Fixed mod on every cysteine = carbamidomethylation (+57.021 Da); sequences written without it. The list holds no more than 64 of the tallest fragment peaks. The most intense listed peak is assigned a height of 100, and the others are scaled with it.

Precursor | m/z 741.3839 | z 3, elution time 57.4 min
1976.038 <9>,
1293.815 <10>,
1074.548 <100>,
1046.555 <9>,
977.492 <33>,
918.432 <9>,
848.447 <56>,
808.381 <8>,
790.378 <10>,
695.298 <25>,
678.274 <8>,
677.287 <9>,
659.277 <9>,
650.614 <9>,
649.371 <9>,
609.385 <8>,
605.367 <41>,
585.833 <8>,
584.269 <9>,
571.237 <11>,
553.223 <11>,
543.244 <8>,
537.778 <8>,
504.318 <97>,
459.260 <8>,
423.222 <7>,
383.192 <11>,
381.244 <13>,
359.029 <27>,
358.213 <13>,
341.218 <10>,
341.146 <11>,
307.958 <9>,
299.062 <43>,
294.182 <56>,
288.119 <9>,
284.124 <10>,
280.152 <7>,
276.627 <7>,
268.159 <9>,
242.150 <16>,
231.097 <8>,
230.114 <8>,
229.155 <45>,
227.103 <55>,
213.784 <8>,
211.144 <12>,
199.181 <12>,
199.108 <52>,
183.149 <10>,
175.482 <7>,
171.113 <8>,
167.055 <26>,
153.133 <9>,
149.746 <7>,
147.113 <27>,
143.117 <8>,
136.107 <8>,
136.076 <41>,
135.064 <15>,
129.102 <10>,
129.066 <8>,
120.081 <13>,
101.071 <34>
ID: YSTNTQIQVLPEGGETPIFK
Confidence in the match: 0.90
PTMs: none | Monoisotopic mass: 2221.1267 Da | Intensity explained: 68% | Bonds covered: 9 of 19 | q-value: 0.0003 | Taxon: Mus musculus | Observed mass: 2221.130 Da | Order not fixed by the main ion series: Y1-Q6, Q8-L10, G13-E15, P17-I18
Fragment assignments: 101.071 -> imm Q; 120.081 -> imm F; 129.102 -> y1-H2O; 136.076 -> imm Y; 147.113 -> y1; 171.113 -> internal TP-CO; 183.149 -> internal LP-CO; 199.108 -> internal TP; 211.144 -> internal LP; 227.103 -> internal PE; 230.114 -> internal TQ; 231.097 -> internal ET; 242.150 -> internal QI; 284.124 -> internal PEG; 288.119 -> internal GET; 294.182 -> y2; 341.146 -> internal PEGG; 341.218 -> internal IQV; 358.213 -> internal PIF; 459.260 -> internal TPIF; 504.318 -> y4; 537.778 -> y10²⁺; 571.237 -> internal PEGGET; 605.367 -> y5; 677.287 -> b6-H2O; 678.274 -> b6-NH3; 695.298 -> b6; 790.378 -> b7-H2O; 808.381 -> b7; 848.447 -> y8; 918.432 -> b8-H2O; 977.492 -> y9; 1074.548 -> y10

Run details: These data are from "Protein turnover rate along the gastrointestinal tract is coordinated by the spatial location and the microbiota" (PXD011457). The sample analysed here came from Mus musculus. Digestion protease: trypsin. The fragmentation method was HCD.